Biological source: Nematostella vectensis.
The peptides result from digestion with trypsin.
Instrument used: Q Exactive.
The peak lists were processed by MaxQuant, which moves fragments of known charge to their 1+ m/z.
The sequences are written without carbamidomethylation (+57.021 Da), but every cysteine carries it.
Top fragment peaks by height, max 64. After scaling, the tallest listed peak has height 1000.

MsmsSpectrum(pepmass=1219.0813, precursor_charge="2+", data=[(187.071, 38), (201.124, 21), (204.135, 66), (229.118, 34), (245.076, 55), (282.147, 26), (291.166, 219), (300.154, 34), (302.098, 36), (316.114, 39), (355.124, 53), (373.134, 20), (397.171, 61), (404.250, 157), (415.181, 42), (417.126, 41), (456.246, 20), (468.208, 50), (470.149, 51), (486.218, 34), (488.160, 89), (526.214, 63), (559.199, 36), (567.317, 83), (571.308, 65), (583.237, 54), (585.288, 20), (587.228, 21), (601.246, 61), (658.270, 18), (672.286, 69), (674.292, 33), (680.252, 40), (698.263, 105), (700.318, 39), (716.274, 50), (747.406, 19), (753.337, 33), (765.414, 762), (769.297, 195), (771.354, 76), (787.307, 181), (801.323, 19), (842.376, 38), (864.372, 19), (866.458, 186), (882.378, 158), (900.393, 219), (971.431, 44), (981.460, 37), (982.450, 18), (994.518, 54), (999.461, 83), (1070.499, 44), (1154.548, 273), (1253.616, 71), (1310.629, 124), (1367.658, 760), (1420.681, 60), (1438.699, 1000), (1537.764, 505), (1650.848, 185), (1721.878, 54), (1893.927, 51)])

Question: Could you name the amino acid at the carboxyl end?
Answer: K (lysine).

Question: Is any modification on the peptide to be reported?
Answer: Modifications to report: none.

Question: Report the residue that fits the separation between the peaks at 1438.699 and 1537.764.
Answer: Delta = 99.065; match: valine (V) (residue mass 99.068).

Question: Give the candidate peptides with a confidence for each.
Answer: EVADEGDALVAGGVCQTPTYLSGK (very high)

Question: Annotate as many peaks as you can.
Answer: 1438.699: y14 | 765.414: y7 | 1367.658: y13 | 1537.764: y15 | 1154.548: y10 | 291.166: y3 | 900.393: b9 | 769.297: b8-18 | 866.458: y8 | 1650.848: y16 | 787.307: b8 | 882.378: b9-18 | 404.250: y4 | 1310.629: y12 | 698.263: b7-18 | 999.461: b10 | 567.317: y5 | 1253.616: y11 | 204.135: y2 | 526.214: b5-18 | 601.246: b6 | 397.171: b4-18 | 1420.681: y14-18 | 245.076: int DE | 1721.878: y17 | 583.237: b6-18 | 994.518: y9 | 1893.927: y19 | 716.274: b7 | 1070.499: b11 | 415.181: b4 | 417.126: int DEGD | 316.114: int ADE | 187.071: int AD | 981.460: b10-18 | 302.098: int DEG | 229.118: b2 | 300.154: b3 | 282.147: b3-18 | 201.124: a2 | 373.134: int ADEG | 747.406: y7-18